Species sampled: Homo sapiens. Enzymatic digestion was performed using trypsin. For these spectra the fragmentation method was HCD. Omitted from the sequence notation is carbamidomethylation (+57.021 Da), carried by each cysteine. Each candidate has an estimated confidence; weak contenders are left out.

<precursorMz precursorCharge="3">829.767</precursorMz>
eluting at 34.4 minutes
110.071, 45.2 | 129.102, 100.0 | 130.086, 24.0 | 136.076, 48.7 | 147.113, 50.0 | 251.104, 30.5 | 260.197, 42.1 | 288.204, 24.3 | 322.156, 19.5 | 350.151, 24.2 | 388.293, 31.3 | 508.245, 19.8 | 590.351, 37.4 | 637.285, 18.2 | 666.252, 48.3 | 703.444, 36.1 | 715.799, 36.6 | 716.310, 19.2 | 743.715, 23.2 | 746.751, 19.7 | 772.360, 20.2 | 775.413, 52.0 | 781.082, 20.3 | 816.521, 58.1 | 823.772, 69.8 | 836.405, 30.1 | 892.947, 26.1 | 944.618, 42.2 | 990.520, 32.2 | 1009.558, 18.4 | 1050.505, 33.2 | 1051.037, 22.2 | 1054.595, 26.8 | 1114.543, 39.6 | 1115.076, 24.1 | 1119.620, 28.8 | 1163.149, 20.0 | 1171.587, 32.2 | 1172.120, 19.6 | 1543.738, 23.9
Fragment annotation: 129.102 (y1-H2O), 130.086 (y1-NH3), 136.076 (Imm-Y), 147.113 (y1), 251.104 (b2), 260.197 (y2), 388.293 (y3), 508.245 (b4), 590.351 (y5), 637.285 (b5), 703.444 (y6), 715.799 (b11++), 775.413 (y19+++), 816.521 (y7), 823.772 (parent-H2O+++), 836.405 (b13++), 892.947 (b14++), 944.618 (y8), 990.520 (y16++), 1050.505 (b17++), 1054.595 (y17++), 1114.543 (b18++)
Candidate: YSEKEDKYEEEIKLLSDKLK
Confidence: 0.99
Modifications: none
Formula: C111H179N25O39
Monoisotopic mass: 2486.2792 Da
From protein: Tropomyosin alpha-4 chain (TPM4, P67936)
Location: 178-197
Neutral mass: 2486.279 Da